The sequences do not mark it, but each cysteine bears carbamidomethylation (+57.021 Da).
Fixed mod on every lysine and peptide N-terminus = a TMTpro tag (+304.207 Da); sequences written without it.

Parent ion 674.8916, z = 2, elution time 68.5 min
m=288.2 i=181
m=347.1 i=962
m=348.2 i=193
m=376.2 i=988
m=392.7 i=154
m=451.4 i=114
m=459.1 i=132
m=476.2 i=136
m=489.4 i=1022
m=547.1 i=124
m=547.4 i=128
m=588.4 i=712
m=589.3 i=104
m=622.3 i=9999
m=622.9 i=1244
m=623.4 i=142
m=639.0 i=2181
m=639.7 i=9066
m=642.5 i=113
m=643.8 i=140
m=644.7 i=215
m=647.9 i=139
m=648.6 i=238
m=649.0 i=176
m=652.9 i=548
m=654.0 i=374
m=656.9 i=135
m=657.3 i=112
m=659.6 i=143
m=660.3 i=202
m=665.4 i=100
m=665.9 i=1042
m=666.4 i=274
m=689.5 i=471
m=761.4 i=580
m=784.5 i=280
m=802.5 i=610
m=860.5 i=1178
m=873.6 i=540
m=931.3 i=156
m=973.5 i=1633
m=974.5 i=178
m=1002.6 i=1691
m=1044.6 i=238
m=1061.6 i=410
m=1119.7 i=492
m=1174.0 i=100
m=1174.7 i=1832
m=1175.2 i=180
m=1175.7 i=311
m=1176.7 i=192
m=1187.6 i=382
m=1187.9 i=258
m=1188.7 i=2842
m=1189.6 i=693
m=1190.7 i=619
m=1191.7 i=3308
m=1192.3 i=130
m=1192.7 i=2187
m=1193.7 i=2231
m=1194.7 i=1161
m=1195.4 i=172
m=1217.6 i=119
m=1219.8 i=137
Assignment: AIVTLAEGDR
Confidence: 99%
Close rivals: -
Modifications: only the fixed ones
Molecular formula: C52[13C]7H102N14[15N]2O19
Monoisotopic mass: 1347.7683 Da
Mass error: +0.3 ppm
Explained intensity: 25%
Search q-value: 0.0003
Taxon: Streptomyces formicae
Stretches of unproven order: G8-D9
Peak assignments: 347.1 -> y3, 376.2 -> b1, 476.2 -> y4, 489.4 -> b2, 588.4 -> b3, 589.3 -> b3 M+1, 660.3 -> y6, 665.9 -> parent-H2O(2+), 689.5 -> b4, 761.4 -> y7, 784.5 -> b5-H2O, 802.5 -> b5, 860.5 -> y8, 873.6 -> b6, 973.5 -> y9, 974.5 -> y9 M+1, 1002.6 -> b7, 1174.7 -> b9

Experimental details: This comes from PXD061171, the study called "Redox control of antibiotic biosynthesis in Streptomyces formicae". Sample origin: Streptomyces formicae. Sample details: material: whole-cell biomass; medium: SFM agar; time: 5 days growth. The enzyme used for digestion was trypsin. MS instrument: Orbitrap Eclipse | fragmentation: CID. Fragments were measured at unit resolution, so match them within 0.5 m/z.